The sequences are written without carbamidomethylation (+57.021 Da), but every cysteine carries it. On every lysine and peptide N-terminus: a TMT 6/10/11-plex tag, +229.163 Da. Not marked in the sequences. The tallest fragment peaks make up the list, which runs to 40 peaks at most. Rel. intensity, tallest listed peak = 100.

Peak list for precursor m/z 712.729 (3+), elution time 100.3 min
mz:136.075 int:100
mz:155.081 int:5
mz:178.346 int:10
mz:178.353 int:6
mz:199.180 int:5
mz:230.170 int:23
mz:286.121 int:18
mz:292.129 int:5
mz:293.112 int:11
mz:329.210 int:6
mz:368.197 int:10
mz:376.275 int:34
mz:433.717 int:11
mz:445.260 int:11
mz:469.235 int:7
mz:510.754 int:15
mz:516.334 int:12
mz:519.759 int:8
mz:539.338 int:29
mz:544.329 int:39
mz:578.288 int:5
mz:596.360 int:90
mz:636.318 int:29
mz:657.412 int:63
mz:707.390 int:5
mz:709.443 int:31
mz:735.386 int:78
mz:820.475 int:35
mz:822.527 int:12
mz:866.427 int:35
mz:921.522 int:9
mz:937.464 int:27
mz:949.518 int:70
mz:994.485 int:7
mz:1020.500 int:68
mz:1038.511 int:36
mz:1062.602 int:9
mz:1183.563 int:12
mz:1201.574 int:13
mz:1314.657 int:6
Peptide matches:
1. YNEVMATYLLLGYK - 99%
PTMs: only the fixed ones | Elemental formula: C95[13C]8H160N18[15N]2O26S | Backbone bonds with an ion: 11 of 13 | Order not fixed by the main ion series: Y1-E3
Peak annotations:
* 136.08 = imm. Y
* 230.17 = whole tag
* 376.28 = y1
* 539.34 = y2
* 596.36 = y3
* 636.32 = b3
* 707.39 = a4
* 709.44 = y4
* 735.39 = b4
* 822.53 = y5
* 866.43 = b5
* 937.46 = b6
* 1020.50 = b7-H2O
* 1038.51 = b7
* 1183.56 = b8-H2O
* 1201.57 = b8
* 1314.66 = b9

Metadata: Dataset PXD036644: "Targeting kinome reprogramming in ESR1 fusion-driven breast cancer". The study's record names Homo sapiens and Mus musculus. Experimental condition: material: patient-derived xenograft tumor; clinical group: ER-positive breast cancer; fraction: 05. Digestion was done with trypsin. Acquired on LTQ Orbitrap with HCD.